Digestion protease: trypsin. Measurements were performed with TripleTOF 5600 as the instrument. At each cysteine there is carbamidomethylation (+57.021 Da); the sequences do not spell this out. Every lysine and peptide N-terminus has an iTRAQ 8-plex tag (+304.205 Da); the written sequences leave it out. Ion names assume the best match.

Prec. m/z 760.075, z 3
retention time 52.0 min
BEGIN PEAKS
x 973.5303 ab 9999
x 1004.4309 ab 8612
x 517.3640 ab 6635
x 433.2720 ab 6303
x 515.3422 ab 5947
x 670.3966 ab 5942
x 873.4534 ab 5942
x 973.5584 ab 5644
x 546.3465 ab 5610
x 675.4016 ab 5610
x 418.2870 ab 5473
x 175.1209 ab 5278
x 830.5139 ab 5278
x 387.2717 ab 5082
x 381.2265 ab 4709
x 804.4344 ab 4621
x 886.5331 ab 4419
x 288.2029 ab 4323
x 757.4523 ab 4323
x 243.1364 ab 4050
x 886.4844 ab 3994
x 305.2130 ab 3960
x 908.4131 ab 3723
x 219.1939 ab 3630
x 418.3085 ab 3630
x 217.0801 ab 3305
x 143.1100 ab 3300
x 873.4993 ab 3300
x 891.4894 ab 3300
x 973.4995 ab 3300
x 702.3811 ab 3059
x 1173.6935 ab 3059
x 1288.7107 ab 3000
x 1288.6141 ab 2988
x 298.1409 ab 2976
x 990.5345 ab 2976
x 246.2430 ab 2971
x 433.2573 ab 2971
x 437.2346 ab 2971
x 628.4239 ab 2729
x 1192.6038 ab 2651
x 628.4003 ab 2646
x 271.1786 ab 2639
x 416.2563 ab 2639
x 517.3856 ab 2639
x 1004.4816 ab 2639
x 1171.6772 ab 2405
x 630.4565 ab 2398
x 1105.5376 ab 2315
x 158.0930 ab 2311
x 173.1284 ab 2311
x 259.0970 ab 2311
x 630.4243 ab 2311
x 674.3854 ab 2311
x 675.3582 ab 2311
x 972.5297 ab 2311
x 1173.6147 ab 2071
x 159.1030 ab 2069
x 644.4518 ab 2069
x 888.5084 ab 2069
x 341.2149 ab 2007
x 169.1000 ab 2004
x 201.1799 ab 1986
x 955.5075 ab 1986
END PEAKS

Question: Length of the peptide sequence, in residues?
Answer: Residue count: 17.

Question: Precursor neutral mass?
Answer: (m/z − 1.00728) × 3 = 2277.203 Da.

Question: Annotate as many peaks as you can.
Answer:
973.5303	y8+
433.2720	b1+
873.4534	b5-H2O+
546.3465	b2+
675.4016	b3+
175.1209	y1+
804.4344	b4+
288.2029	y2+
757.4523	y6+
886.4844	y7+
305.2130	cleaved tag
891.4894	b5+
973.4995	b6-NH3+
990.5345	b6+
628.4239	y5+
1192.6038	b8+
271.1786	y2-NH3+
416.2563	y3+
158.0930	y1-NH3+
972.5297	b6-H2O+
955.5075	y8-H2O+

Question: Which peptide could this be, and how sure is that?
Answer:
#1 QLEESVDSLSEELVQLR 99%

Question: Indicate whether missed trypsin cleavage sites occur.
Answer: Zero missed sites.